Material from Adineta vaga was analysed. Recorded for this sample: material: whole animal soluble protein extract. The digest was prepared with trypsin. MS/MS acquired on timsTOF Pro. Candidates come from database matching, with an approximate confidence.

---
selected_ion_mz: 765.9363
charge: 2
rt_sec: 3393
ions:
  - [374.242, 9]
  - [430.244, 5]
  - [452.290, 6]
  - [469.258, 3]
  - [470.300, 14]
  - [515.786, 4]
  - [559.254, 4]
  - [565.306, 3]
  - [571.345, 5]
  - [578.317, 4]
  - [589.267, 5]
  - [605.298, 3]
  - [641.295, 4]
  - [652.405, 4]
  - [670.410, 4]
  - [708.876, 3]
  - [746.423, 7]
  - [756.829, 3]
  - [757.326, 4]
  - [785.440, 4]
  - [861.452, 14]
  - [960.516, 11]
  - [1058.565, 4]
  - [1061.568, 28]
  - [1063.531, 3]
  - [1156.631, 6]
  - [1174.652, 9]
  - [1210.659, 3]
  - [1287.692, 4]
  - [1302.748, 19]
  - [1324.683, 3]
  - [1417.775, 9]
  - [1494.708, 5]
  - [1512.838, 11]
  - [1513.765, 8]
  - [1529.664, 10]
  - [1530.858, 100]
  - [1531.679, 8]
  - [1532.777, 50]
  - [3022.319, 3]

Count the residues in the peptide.
Residue count: 14.

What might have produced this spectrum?
LDKLTVDC[Carbamidomethyl]LVAVGK [99%]

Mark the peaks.
ion	m/z
precursor	1530.858
y10	1061.568
y12	1302.748
y8	861.452
b4	470.300
y9	960.516
y11	1174.652
y4	374.242
y13	1417.775
y7	746.423
b4-H2O	452.290
y11-H2O	1156.631
b5	571.345
b7	785.440
b6	670.410
b6-H2O	652.405
b9	1058.565
b11-H2O	1210.659

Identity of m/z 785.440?
m/z 785.440, ion b7, the first 7 residues (LDKLTVD), charge 1+.

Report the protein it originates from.
Uncharacterized protein (EDS130_LOCUS4872, A0A813SXZ7, Adineta ricciae), residues 283 to 296; the same sequence is also encoded elsewhere (other genes: 14).